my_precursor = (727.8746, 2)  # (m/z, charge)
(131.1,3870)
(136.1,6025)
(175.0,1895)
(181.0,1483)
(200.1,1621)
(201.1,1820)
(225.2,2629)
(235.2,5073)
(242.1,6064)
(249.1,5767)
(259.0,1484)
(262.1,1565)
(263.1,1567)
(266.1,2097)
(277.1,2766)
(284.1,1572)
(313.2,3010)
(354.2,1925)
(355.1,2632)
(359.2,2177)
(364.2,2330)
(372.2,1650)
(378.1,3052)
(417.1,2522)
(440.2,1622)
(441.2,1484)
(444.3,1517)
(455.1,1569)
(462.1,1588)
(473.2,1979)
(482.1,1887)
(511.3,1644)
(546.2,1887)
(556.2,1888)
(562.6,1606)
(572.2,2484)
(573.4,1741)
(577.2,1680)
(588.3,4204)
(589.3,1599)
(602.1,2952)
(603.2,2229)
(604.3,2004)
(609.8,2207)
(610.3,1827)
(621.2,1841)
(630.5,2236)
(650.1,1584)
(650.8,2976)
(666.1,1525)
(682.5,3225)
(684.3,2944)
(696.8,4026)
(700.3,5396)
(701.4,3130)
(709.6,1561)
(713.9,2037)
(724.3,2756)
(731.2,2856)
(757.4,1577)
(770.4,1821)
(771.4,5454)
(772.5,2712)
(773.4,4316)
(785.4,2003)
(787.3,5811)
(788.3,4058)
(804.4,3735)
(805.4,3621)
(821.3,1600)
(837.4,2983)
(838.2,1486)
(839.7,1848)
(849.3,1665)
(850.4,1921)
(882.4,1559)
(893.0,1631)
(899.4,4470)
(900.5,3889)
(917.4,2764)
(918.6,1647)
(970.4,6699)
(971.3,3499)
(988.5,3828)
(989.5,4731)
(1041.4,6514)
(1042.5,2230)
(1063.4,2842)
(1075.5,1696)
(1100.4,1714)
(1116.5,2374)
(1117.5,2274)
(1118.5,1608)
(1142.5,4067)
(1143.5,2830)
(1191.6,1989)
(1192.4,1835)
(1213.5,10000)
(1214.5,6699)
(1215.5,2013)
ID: IQATAAQAQYFSR
Estimated confidence: secure, 99%
Theoretical neutral mass: 1453.7314 Da; Matched intensity: 33%; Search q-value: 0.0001; Neutral mass: 1453.735 Da
Identified fragments: [(175.0, "y1 +R"), (262.1, "y2 +S"), (572.2, "y4 +YF"), (700.3, "y5 +Q"), (771.4, "y6 +A"), (899.4, "y7 +Q"), (970.4, "y8 +A"), (1041.4, "y9 +A"), (1142.5, "y10 +T"), (1213.5, "y11 +A"), (242.1, "b2 +IQ"), (313.2, "b3 +A"), (684.3, "b7"), (882.4, "y7-NH3"), (225.2, "b2-NH3"), (136.1, "immonium Y"), (701.4, "y5 isotope"), (772.5, "y6 isotope"), (971.3, "y8 isotope"), (1042.5, "y9 isotope"), (1143.5, "y10 isotope"), (1214.5, "y11 isotope")]

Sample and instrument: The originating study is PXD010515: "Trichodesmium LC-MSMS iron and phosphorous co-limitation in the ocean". Sample from Trichodesmium erythraeum IMS101. Experimental condition: strain: IMS101. Enzymatic digestion was performed using trypsin. MS instrument: Orbitrap Fusion. Fragment tolerance: 0.5 m/z.